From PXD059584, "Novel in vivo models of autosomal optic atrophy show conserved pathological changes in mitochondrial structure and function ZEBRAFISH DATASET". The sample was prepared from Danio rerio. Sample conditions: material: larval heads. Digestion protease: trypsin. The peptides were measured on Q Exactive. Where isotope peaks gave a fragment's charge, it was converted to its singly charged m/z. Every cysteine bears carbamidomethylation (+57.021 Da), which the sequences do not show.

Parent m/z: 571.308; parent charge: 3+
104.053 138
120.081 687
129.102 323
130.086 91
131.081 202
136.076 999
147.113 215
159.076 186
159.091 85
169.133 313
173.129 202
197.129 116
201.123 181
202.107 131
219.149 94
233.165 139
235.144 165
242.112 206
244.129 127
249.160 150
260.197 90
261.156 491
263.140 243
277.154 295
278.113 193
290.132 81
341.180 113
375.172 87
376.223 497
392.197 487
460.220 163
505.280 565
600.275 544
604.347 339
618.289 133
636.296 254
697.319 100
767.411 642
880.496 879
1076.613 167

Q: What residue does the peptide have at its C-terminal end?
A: K, that is, lysine.

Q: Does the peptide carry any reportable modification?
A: No, none.

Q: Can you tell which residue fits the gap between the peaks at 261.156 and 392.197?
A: Between the peaks lies a gap of 131.041, matching methionine (M), for which the residue mass is 131.040.

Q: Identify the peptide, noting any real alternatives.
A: ASTVYNPVIYVLMNK
Estimated confidence: confident

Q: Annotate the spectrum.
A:
imm. M	104.053
y1-H2O	129.102
y1-NH3	130.086
y2^2	131.081
imm. Y	136.076
y1	147.113
b2	159.076
internal-PV-CO	169.133
internal-TV-CO	173.129
internal-PV	197.129
internal-TV	201.123
internal-VY-CO	235.144
b3-H2O	242.112
y2-NH3	244.129
internal-IY-CO	249.160
y2	261.156
internal-VY	263.140
internal-IY	277.154
internal-YN	278.113
b4-H2O	341.180
y3-NH3	375.172
internal-VIY	376.223
y3	392.197
y4	505.280
y5	604.347
b6-H2O	618.289
b6	636.296
y6	767.411
y7	880.496
y9	1076.613

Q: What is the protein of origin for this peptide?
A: Opsin-1, short-wave-sensitive 2 (opn1sw2, Q9W6A8), residues 304 to 318.